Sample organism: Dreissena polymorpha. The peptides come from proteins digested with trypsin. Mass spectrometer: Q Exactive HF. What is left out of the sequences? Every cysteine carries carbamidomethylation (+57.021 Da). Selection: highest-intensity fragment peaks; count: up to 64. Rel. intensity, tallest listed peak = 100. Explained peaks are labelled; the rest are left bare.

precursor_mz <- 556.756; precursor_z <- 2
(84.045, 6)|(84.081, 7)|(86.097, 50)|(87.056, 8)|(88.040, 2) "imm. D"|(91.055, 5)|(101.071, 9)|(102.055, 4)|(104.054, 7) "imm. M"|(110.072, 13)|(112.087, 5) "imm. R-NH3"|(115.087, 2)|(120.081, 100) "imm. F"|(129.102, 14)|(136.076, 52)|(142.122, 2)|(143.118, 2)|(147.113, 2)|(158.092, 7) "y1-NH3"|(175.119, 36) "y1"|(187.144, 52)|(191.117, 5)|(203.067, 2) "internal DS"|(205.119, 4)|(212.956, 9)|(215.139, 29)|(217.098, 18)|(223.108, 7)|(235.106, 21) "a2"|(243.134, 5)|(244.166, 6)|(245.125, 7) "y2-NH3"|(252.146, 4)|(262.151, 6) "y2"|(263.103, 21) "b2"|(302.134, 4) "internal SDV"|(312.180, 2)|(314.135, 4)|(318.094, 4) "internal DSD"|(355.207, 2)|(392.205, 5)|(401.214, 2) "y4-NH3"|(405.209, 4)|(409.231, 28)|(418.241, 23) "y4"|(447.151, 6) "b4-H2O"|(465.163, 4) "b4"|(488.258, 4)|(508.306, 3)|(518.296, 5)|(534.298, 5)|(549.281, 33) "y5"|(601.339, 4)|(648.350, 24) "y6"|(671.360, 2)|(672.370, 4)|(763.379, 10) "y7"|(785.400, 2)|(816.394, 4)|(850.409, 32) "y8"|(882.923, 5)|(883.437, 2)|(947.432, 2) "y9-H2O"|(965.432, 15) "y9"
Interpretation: FDSDVMGVSR - confident, 99%
Modified residues: none
Molecular formula: C46H73N13O17S
Matched intensity: 48%
Bonds covered: 8 of 9
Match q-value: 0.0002
Taxon: Dreissena polymorpha
Residues the ladder does not order: G7-V8